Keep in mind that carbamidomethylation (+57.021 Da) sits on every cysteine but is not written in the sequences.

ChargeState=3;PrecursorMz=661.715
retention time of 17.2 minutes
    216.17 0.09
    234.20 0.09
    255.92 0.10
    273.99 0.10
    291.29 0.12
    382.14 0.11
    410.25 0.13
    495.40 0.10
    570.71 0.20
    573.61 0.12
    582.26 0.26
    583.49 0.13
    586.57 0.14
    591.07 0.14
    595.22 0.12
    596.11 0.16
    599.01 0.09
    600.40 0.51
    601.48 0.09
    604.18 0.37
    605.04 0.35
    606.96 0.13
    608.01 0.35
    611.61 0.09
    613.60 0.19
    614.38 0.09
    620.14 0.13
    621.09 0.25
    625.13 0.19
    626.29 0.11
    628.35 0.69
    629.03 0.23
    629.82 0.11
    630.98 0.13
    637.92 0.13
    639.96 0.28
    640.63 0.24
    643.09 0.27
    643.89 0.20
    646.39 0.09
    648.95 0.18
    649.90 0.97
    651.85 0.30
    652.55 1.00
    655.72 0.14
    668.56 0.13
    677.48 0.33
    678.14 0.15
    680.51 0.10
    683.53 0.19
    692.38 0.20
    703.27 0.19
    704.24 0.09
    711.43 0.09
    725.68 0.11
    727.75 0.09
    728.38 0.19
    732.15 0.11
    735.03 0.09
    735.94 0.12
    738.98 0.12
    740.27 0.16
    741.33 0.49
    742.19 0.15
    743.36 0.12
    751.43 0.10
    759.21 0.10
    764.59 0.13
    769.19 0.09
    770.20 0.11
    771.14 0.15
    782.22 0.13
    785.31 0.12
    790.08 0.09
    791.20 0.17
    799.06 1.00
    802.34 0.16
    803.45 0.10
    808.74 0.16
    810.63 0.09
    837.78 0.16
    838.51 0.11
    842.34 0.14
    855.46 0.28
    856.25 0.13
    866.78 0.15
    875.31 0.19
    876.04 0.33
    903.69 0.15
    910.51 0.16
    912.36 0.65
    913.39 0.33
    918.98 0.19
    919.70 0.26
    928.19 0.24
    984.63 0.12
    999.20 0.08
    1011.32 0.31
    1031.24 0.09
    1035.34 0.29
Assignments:
600.40	y6
728.38	y7 +K
677.48	y14^2+
799.06	y16^2+ +DK
855.46	y17^2+ +I
273.99	b3 +GSE
928.19	b9
628.35	b13^2+
692.38	b14^2+ +K
875.31	b18^2+
918.98	b19^2+ +S
741.33	y15^2+ or b15^2+
601.48	y6 isotope
Plausible peptides:
1. GSEIDKINAAAGKKPVAVSK - secure, 99%
PTMs: none; Monoisotopic mass: 1982.1160 Da; Intensity explained: 22%; Backbone bonds with an ion: 8 of 19; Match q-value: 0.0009; Protein: FAD:protein FMN transferase (apbE1, F9UMN9); Residues: 117-136; Taxon: Lactiplantibacillus plantarum; Measured neutral mass: 1982.123 Da; Residues whose order the peaks leave open: G1-E3, D5-K6, I7-A9, A10-K13, P15-V18

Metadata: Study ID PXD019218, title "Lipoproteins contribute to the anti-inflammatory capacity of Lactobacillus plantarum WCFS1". The sample was obtained from Lactiplantibacillus plantarum WCFS1. Recorded for this sample: strain: WCFS1; material: culture supernatant proteins; medium: chemically defined medium; extract: TCA precipitation, SDS-PAGE gel slices; genotype: lgt deletion mutant; fraction: gel slice 5. For digestion, trypsin was used. Fragmentation was carried out by CID, with LTQ Orbitrap as the instrument. Fragment m/z values are accurate only to about 0.5.